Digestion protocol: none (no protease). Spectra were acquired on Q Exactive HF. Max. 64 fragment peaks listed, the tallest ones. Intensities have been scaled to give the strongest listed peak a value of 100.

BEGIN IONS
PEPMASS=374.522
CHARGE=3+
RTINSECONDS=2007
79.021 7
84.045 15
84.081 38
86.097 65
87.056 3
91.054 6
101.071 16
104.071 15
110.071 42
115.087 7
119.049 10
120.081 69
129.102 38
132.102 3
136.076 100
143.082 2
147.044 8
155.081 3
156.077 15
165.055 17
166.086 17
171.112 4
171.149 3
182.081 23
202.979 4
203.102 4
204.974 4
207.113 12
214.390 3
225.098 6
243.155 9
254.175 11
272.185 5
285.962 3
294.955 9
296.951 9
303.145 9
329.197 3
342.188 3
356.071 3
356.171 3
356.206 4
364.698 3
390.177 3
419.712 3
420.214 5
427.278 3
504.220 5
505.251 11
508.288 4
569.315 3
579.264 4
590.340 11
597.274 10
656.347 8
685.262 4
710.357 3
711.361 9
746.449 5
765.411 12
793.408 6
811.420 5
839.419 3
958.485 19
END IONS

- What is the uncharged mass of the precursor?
  That works out to 1120.544 Da: (m/z − 1.00728) × 3.

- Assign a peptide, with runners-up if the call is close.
  YARNINSHF
How sure: 99%

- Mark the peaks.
  86.097 [L/I immonium]; 87.056 [N immonium]; 110.071 [H immonium]; 120.081 [F immonium]; 136.076 [Y immonium]; 166.086 [y1]; 207.113 [a2]; 225.098 [internal SH]; 303.145 [y2]; 342.188 [internal ARN]; 390.177 [y3]; 504.220 [y4]; 505.251 [b4]; 958.485 [y8]